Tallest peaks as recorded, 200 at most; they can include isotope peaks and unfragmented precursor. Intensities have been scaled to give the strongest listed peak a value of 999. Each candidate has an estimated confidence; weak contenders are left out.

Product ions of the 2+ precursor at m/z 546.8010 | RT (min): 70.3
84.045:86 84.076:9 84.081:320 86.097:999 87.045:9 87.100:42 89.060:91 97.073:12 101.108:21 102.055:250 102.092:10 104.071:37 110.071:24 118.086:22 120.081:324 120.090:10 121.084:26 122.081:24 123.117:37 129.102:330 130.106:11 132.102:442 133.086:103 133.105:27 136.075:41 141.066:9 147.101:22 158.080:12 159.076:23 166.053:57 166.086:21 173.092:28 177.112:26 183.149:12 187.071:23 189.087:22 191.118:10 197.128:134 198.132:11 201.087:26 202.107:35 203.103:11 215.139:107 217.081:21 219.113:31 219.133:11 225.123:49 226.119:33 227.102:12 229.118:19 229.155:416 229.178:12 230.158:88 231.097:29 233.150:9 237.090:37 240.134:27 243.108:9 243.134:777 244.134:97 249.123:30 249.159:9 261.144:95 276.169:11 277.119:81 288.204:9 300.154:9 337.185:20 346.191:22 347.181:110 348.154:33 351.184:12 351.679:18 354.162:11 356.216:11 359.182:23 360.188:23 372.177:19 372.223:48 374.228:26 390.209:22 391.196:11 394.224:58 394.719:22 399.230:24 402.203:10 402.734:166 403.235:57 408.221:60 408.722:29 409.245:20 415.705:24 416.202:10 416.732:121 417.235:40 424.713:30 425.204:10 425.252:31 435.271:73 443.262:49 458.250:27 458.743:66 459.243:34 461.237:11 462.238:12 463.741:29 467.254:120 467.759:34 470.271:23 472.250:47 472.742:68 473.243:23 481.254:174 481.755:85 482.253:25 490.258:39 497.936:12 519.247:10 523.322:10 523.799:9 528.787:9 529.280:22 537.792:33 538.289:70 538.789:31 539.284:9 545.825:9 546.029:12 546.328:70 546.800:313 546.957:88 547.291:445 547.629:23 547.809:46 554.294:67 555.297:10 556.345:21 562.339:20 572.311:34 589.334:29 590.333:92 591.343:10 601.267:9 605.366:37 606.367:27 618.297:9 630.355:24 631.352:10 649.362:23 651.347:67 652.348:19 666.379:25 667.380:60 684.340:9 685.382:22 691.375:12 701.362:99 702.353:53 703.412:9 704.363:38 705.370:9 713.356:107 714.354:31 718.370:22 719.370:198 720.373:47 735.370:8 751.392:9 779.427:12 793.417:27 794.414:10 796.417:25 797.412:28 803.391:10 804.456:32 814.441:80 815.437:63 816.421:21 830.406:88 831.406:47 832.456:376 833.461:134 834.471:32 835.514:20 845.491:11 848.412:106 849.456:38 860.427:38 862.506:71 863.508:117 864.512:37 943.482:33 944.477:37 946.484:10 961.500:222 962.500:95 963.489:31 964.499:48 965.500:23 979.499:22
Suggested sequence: KDKAFELEL (99%)
PTMs: none; Mass error: +1.1 ppm; Share of listed intensity explained: 54%; Backbone bonds with an ion: 7 of 8; Protein match: Proteasome subunit alpha type-3 (PSMA3, P25788); Residues: 206-214; Taxon: Homo sapiens; Observed mass: 1091.587 Da; Order not fixed by the main ion series: D2-K3
Peaks accounted for: imm L/I at 86.097 | y2-H2O at 243.134 | y1 at 132.102 | b7 at 832.456 | imm F at 120.081 | imm K-NH3 at 84.081 | prec++ at 546.800 | imm E at 102.055 | b8 at 961.500 | b6 at 719.370 | b8++ at 481.254 | b7 M+1 at 833.461 | b7++ at 416.732 | b6-H2O at 701.362 | y2 at 261.144 | b8 M+1 at 962.500 | b5 at 590.333 | imm E-H2O at 84.045 | b8++ M+1 at 481.755 | int FE at 277.119 | b7-H2O at 814.441 | prec-NH3++ at 538.289 | b8-NH3++ at 472.742 | b7-H2O M+1 at 815.437 | b7-NH3++ at 408.221 | b4 at 443.262 | y8 at 964.499 | b3 at 372.223 | b6 M+1 at 720.373 | b8-H2O++ at 472.250 | imm L/I M+1 at 87.100 | b7++ M+1 at 417.235 | b8-NH3 at 944.477 | b8-H2O at 943.482 | int AFE at 348.154 | prec-H2O++ at 537.792 | b2-H2O at 226.119 | a7 at 804.456 | b7 M+2 at 834.471 | int AF at 219.113 | b4-H2O at 425.252 | prec-NH3++ M+1 at 538.789 | int FE-CO at 249.123 | b7-NH3++ M+1 at 408.722 | y1 M+1 at 133.105 | imm F M+1 at 121.084 | y3 at 374.228 | b8++ M+2 at 482.253 | y8 M+1 at 965.500 | b8-NH3++ M+1 at 473.243 | a1 at 101.108 | int ELE at 372.177 | b6-NH3++ at 351.679 | b2-NH3 at 227.102 | a6 at 691.375 | int DKAF at 462.238 | b6-H2O++ at 351.184 | int AFEL at 461.237 | y3-H2O at 356.216 | int FELE at 519.247 | y8-H2O at 946.484 | int AF-CO at 191.118

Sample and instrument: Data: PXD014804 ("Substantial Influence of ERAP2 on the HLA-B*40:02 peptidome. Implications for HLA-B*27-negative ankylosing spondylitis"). Source species: Homo sapiens. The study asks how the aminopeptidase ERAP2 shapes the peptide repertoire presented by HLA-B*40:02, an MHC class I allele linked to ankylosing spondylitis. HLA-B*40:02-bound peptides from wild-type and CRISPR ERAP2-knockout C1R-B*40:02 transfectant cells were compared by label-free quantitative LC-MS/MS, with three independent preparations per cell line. Conditions of this sample: strain: HMy2.C1R transfected with HLA-B*40:02; material: B lymphoblastoid cells; extract: HLA class I-bound peptides (W6/32 immunoaffinity, acid elution). No protease was added before measurement. Spectra were acquired by HCD fragmentation; the instrument was Q Exactive.